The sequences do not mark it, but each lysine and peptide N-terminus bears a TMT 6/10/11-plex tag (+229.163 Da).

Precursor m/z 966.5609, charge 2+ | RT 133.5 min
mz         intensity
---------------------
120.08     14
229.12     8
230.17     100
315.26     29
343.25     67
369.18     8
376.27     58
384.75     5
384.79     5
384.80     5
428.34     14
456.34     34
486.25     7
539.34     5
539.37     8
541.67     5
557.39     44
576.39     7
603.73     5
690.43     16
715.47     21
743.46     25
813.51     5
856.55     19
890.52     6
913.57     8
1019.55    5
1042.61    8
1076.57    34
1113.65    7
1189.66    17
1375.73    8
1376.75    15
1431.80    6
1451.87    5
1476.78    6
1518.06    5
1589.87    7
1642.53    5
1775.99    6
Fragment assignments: 376.27 is y1; 576.39 is y3; 690.43 is y4; 890.52 is y6; 1019.55 is y7; 1076.57 is y8; 1189.66 is y9; 1375.73 is y10; 1476.78 is y11; 1589.87 is y12; 343.25 is b1; 456.34 is b2; 557.39 is b3; 743.46 is b4; 856.55 is b5; 913.57 is b6; 1042.61 is b7; 1113.65 is b8; 539.37 is b3-H2O; 315.26 is a1; 428.34 is a2; 715.47 is a4; 230.17 is whole tag
Possible identities:
1) LITWLGEAENSLK 0.99
Chemical formula: C83[13C]8H148N18[15N]2O25
Theoretical neutral mass: 1931.1134 Da
Precursor error: -3.2 ppm
Intensity explained: 83%
Bond coverage: 11 of 12
Protein's organism: Drosophila melanogaster
Residues the ladder does not order: S11-L12

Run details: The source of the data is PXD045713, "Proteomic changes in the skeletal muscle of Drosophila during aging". Organism(s): Drosophila melanogaster. Conditions of this sample: run type: fraction series; strain: w1118; material: thorax (skeletal muscle), male; mixed conditions: age 1 week and 8 weeks; fraction: 10. Enzyme: trypsin. Which instrument and fragmentation? Orbitrap Fusion and HCD.